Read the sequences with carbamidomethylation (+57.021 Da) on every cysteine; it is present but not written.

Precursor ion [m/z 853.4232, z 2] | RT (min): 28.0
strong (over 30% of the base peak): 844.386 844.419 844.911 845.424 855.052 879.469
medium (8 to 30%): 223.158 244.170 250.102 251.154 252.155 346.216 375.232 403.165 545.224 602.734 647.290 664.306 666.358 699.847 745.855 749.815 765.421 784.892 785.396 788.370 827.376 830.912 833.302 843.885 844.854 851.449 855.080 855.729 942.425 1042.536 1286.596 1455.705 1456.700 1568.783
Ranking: {"HIGNNQYNVQYTVR": "99%"}
Elemental formula: C74H112N24O23; Theoretical neutral mass: 1704.8332 Da; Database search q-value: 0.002; Precursor neutral mass: 1704.832 Da; Order not shown by the fragments: N4-Q6, Q10-Y11, T12-R14
Fragment annotation:
mz,ion
223.16,a(2)
251.15,b(2)
375.23,y(3)
647.29,b(6)-NH3
664.31,b(6)
666.36,y(5)
699.85,y(11)++
765.42,y(6)
784.89,y(13)++
785.40,y(13)++ isotope
827.38,b(7)
844.42,parent-H2O++
844.91,parent-NH3++
879.47,y(7)
1042.54,y(8)
1455.71,y(12)
1456.70,y(12) isotope
1568.78,y(13)

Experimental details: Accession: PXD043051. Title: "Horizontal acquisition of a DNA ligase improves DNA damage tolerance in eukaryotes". The sample comes from Adineta vaga. Sample details: material: whole animal soluble protein extract. The sample was digested using trypsin. What were the spectra measured on? timsTOF Pro.